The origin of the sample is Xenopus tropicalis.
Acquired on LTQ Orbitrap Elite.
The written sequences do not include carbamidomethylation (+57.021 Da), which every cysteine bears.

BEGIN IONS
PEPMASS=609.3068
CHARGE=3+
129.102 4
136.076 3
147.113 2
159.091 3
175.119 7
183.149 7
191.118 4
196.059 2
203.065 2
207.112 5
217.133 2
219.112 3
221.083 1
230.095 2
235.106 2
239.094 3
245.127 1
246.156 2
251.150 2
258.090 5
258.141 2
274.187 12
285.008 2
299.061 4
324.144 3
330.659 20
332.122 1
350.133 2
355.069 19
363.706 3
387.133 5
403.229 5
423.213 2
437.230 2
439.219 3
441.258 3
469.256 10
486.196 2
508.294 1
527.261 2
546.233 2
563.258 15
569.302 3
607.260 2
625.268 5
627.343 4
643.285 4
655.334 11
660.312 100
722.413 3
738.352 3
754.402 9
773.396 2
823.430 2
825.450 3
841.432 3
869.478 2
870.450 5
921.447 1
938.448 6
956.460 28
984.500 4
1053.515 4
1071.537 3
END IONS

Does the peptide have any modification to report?
No, nothing to report.

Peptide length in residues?
The peptide is 15 residues long.

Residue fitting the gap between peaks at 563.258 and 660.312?
Observed 97.054, residue mass 97.053, matched to proline (P).

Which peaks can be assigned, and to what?
y1	175.119
y2	274.187
y3	403.229
y4	563.258
y5	660.312
y5++	330.659
y6	773.396
y7	870.450
b2	219.112
b4	469.256
b5	655.334
b6	754.402
b7	841.432
b8	956.460
b9	1053.515
b9++	527.261
y4-NH3	546.233
y5-NH3	643.285
b7-H2O	823.430
b8-H2O	938.448
a2	191.118
a4	441.258
a5	627.343
internal SD	203.065
internal PC-CO	230.095
internal IH	251.150
internal PC	258.090
internal HW	324.144
internal PCE	387.133
internal HWV	423.213
internal IHW	437.230
internal PCEV	486.196
Imm-W	159.091

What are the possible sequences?
* AFIHWVSDPLPCEVR (very strong)

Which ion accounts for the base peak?
You are looking at y5 at m/z 660.312, which corresponds to the last 5 residues (PCEVR), charge 1+.

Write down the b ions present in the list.
b2, b4, b5, b6, b7, b8 and b9.